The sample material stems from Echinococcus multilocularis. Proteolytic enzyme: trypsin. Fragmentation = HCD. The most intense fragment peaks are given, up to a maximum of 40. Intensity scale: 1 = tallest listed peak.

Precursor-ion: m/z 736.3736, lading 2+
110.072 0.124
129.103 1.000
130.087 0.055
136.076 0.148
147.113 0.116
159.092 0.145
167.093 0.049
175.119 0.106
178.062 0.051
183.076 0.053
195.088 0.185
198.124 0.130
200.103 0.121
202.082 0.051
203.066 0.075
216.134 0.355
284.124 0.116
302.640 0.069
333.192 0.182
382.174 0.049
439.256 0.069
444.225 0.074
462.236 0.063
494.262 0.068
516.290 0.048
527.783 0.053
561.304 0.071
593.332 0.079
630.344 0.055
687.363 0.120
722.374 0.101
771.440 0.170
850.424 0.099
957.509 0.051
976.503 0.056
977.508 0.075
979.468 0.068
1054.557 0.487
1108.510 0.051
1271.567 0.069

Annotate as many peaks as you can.
147.11	y1 +K
333.19	y2 +W
462.24	y3 +E
561.30	y4 +V
771.44	y6 +PI
957.51	y8 +GE
1054.56	y9 +P
527.78	y9 2+
203.07	b2 +SD
129.10	y1-H2O
130.09	y1-NH3
444.23	y3-H2O
284.12	internal-PGE
439.26	internal-EPIV
494.26	internal-PGEPI
593.33	internal-PGEPIV
159.09	immonium W

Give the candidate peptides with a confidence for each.
SDSKPGEPIVEWK
Chance of being right: 99%
Next best: none

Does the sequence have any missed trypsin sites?
None present.